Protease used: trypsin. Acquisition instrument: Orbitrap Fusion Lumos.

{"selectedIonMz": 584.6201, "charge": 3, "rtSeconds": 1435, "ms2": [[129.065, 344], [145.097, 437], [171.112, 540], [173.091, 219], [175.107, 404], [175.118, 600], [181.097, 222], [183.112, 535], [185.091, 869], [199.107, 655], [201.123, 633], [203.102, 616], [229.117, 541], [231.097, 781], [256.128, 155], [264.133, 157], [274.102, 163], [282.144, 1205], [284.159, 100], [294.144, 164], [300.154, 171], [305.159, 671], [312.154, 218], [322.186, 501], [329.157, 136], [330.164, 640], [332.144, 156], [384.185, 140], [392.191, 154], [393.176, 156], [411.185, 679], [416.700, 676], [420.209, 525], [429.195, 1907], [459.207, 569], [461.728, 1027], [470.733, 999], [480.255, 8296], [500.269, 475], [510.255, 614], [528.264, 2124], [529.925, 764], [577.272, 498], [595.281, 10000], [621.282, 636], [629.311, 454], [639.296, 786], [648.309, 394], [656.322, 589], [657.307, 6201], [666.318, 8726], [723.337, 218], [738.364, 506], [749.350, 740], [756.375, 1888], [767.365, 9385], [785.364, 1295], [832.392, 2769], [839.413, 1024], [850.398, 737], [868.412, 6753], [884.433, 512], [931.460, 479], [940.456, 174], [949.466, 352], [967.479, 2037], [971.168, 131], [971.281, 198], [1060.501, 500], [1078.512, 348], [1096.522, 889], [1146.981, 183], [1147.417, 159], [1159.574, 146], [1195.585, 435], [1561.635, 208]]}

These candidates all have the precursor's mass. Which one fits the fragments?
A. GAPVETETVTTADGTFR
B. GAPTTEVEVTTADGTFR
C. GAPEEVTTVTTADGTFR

Answer: B (GAPTTEVEVTTADGTFR).

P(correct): 99%
Fragment ions: 129.065 b2; 145.097 internal TA-CO; 171.112 internal PT-CO; 173.091 internal TA; 175.107 internal TT-CO; 175.118 y1; 181.097 internal PT-H2O; 183.112 internal VT-H2O; 185.091 internal TT-H2O; 199.107 internal PT; 201.123 internal VT; 203.102 internal TT; 229.117 internal EV; 231.097 internal TE; 274.102 internal DGT; 282.144 internal PTT-H2O; 300.154 internal PTT; 305.159 y2-NH3; 312.154 internal TEV-H2O; 322.186 y2; 330.164 internal TEV; 332.144 internal TTE; 384.185 y7 2+; 429.195 internal PTTE; 459.207 internal TEVE; 480.255 y4; 528.264 internal PTTEV; 577.272 y5-H2O; 595.281 y5; 648.309 y6-H2O; 656.322 b7; 657.307 internal PTTEVE; 666.318 y6; 749.350 y7-H2O; 767.365 y7; 785.364 b8; 850.398 y8-H2O; 868.412 y8; 884.433 b9; 949.466 y9-H2O; 967.479 y9; 1078.512 y10-H2O; 1096.522 y10; 1195.585 y11